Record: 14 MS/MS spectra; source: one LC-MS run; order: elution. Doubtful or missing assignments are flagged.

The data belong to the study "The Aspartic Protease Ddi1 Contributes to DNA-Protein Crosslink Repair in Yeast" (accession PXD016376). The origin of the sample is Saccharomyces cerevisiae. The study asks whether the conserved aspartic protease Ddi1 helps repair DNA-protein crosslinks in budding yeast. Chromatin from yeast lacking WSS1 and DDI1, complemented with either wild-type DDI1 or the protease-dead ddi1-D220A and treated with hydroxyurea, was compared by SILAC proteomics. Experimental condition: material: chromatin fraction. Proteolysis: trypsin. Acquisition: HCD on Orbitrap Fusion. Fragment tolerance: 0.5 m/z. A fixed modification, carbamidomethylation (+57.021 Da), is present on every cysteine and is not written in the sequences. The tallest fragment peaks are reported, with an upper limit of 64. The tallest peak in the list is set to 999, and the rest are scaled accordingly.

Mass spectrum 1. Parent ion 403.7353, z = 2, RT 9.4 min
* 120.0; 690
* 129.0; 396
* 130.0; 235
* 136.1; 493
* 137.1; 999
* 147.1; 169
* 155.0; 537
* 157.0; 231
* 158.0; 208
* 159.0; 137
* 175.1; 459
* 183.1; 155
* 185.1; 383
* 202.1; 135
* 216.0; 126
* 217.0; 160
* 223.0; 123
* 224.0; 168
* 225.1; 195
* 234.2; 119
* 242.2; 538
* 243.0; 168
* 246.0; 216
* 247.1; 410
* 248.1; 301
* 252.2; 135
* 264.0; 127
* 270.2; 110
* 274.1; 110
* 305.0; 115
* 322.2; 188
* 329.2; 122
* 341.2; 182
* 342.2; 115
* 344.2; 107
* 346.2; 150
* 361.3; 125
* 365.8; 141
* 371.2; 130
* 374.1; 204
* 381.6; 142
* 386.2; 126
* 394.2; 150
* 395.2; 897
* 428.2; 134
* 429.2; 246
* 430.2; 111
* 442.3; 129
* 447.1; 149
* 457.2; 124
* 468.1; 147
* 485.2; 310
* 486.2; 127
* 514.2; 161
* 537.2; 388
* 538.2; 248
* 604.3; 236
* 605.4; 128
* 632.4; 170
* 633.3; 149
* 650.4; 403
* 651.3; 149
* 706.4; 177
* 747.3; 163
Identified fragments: none made
Rank 1: none found

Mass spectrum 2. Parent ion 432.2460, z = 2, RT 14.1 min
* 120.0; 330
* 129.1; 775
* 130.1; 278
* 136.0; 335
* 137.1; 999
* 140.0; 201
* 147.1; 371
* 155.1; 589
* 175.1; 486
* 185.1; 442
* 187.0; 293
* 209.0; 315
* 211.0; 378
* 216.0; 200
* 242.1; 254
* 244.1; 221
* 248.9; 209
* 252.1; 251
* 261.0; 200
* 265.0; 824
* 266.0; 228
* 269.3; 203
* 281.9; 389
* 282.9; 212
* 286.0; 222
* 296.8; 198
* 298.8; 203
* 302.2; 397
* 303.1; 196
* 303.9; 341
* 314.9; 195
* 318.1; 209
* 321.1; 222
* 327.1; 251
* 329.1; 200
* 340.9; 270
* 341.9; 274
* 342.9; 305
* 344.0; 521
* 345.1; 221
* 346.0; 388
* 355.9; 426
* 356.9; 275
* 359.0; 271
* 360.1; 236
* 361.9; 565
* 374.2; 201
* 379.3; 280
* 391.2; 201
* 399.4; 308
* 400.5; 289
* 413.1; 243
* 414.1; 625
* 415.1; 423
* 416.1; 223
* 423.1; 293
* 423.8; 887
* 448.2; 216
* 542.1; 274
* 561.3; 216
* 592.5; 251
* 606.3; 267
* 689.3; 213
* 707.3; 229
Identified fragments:
mz,ion
120.0,immonium F
129.1,a1
175.1,y1
448.2,b4
561.3,b5
689.3,b6
707.3,y6
Rank 1: RGSFLQR (tentative, 60%)

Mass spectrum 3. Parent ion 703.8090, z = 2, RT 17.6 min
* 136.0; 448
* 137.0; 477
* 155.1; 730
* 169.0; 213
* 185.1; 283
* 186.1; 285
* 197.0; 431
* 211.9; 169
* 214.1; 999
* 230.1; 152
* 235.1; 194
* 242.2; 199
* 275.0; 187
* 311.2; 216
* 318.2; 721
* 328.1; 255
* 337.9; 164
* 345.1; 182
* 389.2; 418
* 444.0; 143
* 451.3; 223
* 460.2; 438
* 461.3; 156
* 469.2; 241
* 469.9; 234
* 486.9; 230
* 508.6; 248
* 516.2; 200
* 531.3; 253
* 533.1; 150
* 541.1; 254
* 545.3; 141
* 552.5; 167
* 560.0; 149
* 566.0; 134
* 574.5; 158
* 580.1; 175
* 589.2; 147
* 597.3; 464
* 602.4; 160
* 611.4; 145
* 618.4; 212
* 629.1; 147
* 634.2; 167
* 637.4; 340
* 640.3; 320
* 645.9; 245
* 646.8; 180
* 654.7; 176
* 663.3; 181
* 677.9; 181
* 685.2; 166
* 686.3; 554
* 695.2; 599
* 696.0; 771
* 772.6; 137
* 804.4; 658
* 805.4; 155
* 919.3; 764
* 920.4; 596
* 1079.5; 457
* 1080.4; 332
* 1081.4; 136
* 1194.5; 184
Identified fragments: none made
Rank 1: unassigned

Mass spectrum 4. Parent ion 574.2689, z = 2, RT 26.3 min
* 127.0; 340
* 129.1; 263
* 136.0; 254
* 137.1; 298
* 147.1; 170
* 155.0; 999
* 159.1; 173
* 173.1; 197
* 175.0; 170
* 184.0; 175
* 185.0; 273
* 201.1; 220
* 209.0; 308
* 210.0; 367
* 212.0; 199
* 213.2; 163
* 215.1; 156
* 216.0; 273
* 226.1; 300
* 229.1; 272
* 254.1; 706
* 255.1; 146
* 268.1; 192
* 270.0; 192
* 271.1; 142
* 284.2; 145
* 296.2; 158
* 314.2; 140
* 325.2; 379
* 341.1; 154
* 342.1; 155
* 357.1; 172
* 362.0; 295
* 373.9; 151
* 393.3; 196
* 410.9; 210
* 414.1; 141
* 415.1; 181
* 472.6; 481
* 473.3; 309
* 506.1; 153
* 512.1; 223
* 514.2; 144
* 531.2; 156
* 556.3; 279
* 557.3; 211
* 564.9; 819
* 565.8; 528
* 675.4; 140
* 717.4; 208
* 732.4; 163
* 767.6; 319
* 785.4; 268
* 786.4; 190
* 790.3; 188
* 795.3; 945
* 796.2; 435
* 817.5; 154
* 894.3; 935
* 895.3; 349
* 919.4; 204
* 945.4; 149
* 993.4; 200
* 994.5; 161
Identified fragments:
mz,ion
127.0,a2
129.1,y1-H2O
137.1,b2-H2O
147.1,y1
155.0,b2
226.1,a3
254.1,b3
325.2,a4
564.9,precursor-H2O²⁺
795.3,y7
796.2,y7 iso1
894.3,y8
895.3,y8 iso1
993.4,y9
994.5,y9 iso1
Rank 1: GPVVGSEDMEK (tentative, 55%)

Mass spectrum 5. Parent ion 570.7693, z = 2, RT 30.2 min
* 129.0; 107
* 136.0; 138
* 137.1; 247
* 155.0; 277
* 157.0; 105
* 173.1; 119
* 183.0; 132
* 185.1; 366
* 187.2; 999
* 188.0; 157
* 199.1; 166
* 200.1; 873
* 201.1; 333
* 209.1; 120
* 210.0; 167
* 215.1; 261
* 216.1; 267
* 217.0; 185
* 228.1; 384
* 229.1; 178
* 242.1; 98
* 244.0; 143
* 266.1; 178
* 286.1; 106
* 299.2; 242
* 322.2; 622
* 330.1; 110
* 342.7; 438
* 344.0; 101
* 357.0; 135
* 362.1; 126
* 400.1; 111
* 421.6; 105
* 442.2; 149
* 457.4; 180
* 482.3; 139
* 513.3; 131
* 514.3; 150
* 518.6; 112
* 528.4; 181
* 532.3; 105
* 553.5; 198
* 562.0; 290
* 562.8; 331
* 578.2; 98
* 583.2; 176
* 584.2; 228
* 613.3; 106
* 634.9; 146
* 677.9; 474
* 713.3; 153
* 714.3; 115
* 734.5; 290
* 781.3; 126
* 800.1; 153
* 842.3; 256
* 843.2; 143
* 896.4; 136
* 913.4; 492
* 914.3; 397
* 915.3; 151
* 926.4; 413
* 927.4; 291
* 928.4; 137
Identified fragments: none made
Rank 1: no confident match

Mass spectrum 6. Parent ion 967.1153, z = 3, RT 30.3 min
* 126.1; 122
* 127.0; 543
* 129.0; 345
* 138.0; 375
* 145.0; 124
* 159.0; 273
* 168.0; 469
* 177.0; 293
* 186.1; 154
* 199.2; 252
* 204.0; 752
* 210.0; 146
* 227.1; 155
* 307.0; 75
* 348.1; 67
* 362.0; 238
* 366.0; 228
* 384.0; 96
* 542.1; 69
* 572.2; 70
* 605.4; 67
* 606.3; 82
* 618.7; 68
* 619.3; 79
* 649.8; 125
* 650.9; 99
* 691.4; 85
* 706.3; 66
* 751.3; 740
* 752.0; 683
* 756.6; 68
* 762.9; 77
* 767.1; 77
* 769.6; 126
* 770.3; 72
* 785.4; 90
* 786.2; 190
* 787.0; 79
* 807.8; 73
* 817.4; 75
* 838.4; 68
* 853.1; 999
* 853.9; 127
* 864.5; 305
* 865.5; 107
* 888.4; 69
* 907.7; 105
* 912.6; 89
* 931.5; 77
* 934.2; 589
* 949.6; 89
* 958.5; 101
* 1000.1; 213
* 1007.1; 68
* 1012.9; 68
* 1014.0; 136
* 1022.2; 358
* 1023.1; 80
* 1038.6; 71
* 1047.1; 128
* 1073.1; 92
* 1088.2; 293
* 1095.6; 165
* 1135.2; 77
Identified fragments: none made
Rank 1: not identified

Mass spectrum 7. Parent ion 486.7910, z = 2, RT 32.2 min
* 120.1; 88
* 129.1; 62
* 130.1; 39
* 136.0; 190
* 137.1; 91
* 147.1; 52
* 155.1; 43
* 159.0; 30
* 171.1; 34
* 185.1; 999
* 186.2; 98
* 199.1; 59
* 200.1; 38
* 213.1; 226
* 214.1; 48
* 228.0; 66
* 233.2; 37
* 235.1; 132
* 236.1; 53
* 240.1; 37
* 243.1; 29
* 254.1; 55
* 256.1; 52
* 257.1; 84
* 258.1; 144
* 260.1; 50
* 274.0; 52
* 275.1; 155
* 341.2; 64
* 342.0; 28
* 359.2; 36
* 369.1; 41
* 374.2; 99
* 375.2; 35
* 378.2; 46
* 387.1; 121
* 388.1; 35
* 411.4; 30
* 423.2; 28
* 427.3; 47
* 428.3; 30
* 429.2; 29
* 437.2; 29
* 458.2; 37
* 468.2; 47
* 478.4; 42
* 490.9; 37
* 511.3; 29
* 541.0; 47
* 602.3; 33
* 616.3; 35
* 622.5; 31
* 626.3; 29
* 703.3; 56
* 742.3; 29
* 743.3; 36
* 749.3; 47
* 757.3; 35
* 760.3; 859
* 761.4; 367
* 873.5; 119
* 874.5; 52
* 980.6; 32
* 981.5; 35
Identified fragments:
mz,ion
129.1,y1-H2O
147.1,y1
185.1,a2
213.1,b2
257.1,y2-H2O
258.1,y2-NH3
275.1,y2
374.2,y3
375.2,y3 iso1
458.2,a5
468.2,b5-H2O
616.3,y5
703.3,y6
742.3,y7-H2O
743.3,y7-NH3
760.3,y7
761.4,y7 iso1
873.5,y8
874.5,y8 iso1
Rank 1: VIGSELVQK (fairly confident, 95%)
Mods: none | Chemical formula: C43H77N11O14 | Monoisotopic mass: 971.5651 Da | Residues whose order the peaks leave open: E5-L6

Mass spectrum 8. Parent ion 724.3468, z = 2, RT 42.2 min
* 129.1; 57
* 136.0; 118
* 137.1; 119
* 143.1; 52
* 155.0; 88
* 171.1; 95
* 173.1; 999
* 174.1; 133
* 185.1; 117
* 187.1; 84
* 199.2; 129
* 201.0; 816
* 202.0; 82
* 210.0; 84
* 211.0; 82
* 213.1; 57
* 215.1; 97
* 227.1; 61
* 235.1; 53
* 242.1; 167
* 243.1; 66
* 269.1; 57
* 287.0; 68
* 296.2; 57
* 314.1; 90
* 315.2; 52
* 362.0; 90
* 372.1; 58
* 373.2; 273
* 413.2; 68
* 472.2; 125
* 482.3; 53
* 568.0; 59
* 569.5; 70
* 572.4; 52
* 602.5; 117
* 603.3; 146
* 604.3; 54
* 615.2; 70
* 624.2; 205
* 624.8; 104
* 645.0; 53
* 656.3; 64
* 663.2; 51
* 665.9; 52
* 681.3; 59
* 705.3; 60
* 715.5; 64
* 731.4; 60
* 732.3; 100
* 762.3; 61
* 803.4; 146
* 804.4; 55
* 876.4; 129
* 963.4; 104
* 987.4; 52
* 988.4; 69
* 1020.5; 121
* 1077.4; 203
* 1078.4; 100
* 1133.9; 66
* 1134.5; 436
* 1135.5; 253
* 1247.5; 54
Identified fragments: none made
Rank 1: none found

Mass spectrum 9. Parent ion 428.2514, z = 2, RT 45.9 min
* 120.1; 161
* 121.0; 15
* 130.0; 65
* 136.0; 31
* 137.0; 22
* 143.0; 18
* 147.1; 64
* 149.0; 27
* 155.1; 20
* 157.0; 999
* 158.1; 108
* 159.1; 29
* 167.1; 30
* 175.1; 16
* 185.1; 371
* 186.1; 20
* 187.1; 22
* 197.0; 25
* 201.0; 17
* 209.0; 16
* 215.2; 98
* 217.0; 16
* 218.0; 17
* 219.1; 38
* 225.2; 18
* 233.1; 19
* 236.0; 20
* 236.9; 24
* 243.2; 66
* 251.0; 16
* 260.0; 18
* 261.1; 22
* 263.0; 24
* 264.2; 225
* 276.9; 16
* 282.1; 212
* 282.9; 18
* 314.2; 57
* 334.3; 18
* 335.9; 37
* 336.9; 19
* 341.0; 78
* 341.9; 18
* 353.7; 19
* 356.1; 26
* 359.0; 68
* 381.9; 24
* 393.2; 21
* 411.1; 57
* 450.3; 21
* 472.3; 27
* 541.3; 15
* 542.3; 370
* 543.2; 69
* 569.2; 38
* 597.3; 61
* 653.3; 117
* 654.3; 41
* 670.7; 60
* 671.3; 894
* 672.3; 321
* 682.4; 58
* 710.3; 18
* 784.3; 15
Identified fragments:
mz,ion
130.0,y1-NH3
147.1,y1
157.0,a2
167.1,b2-H2O
185.1,b2
243.2,y2-NH3
314.2,b3
356.1,y3-H2O
542.3,y5
543.2,y5 iso1
653.3,y6-H2O
671.3,y6
672.3,y6 iso1
Rank 1: IAEAPNLK (tentative, 50%)

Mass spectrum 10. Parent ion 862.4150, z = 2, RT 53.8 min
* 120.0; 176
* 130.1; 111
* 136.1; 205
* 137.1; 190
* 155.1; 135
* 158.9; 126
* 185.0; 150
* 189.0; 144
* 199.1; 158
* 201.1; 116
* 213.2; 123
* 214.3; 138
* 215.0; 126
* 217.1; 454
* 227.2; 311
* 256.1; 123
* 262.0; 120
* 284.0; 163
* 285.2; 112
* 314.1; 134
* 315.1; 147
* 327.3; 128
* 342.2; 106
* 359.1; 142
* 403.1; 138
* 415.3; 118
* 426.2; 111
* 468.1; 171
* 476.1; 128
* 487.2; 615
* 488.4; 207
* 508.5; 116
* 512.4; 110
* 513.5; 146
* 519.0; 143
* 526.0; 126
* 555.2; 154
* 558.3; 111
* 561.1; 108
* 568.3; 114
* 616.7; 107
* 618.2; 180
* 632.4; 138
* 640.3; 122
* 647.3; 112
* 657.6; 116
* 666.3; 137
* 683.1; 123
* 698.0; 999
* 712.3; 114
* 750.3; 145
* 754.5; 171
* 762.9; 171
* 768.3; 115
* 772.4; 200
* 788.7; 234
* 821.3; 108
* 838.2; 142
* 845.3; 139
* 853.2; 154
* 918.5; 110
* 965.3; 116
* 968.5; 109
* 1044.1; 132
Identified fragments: none made
Rank 1: no reliable match

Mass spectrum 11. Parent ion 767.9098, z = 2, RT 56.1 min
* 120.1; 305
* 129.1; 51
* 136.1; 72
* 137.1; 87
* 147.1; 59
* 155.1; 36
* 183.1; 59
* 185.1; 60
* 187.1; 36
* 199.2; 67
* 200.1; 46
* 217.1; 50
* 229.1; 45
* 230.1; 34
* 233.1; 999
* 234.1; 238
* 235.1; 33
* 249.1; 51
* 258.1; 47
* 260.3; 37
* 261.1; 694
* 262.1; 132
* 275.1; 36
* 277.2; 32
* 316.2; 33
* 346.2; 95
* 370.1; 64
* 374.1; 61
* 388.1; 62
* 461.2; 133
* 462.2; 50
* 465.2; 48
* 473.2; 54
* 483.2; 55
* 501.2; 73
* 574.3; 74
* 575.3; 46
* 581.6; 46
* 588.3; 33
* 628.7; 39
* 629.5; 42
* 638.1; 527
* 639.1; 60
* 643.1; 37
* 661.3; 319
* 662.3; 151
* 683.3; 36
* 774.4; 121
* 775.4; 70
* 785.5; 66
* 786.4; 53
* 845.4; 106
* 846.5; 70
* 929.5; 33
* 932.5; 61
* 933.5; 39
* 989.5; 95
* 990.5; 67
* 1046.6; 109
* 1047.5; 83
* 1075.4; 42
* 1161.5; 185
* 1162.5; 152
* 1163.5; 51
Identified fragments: none made
Rank 1: unknown

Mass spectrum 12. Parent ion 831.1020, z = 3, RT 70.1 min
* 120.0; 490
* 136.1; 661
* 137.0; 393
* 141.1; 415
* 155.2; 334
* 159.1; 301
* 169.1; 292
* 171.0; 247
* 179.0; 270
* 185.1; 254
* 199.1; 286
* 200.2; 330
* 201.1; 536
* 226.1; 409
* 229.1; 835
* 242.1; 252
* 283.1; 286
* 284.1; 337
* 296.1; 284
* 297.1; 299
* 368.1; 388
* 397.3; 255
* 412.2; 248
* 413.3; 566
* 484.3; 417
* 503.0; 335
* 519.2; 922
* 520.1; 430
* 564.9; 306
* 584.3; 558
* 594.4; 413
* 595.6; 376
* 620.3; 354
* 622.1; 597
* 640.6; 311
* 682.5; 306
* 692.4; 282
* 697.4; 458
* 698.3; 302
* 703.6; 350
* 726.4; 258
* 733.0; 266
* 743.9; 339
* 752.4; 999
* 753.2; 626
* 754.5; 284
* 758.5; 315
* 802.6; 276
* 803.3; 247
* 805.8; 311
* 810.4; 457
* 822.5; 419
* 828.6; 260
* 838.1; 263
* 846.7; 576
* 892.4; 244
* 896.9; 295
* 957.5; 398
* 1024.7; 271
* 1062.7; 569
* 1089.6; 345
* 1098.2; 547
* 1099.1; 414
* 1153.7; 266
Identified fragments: none made
Rank 1: none found

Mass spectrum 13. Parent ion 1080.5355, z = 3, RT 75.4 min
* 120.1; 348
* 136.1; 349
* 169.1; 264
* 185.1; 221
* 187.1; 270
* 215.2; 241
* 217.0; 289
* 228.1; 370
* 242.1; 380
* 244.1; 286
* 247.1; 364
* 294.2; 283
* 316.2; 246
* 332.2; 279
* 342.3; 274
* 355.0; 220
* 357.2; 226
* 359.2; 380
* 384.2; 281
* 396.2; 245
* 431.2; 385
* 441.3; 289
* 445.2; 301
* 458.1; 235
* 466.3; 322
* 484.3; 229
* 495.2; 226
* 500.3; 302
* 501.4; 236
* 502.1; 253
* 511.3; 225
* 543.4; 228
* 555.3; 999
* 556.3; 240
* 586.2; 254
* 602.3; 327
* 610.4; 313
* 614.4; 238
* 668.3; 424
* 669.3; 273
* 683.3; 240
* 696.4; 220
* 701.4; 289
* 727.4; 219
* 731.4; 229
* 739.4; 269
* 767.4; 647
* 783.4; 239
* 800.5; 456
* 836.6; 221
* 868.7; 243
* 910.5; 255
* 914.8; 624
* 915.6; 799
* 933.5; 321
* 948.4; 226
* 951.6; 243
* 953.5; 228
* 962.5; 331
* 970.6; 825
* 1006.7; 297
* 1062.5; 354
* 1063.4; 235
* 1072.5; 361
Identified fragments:
mz,ion
120.1,immonium F
136.1,immonium Y
228.1,b2
294.2,y2
384.2,b4-H2O
431.2,y7²⁺
441.3,y3
586.2,b6-H2O
948.4,y8
951.6,b18²⁺
970.6,y16²⁺
1062.5,y9
1063.4,y9 iso1
Rank 1: VQSSTTTILANIAPFNNEYLNSSDAFFFK (fairly confident, 90%)
Mods: none | Chemical formula: C148H219N35O47 | Monoisotopic mass: 3238.5823 Da | Residues whose order the peaks leave open: V1-Q2, S3-A13, P14-E18, Y19-L20, S23-F26, F28-K29

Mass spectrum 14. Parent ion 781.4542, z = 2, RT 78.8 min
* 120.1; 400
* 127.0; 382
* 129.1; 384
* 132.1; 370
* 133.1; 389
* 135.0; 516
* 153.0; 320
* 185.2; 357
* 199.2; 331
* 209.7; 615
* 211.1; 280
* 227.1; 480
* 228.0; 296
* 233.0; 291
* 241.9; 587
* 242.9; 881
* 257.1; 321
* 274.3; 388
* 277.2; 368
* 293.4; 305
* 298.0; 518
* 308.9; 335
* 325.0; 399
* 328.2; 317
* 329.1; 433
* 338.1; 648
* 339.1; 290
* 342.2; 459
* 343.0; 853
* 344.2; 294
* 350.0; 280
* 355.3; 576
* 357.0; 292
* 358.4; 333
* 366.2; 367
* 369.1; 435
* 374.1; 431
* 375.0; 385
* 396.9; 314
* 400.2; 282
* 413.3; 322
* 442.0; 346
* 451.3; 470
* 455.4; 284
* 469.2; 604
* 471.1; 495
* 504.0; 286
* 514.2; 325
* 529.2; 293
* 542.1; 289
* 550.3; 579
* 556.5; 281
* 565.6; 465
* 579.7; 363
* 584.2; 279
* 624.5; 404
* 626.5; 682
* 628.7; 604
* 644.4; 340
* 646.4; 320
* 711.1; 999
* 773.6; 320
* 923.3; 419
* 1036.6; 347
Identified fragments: none made
Rank 1: unknown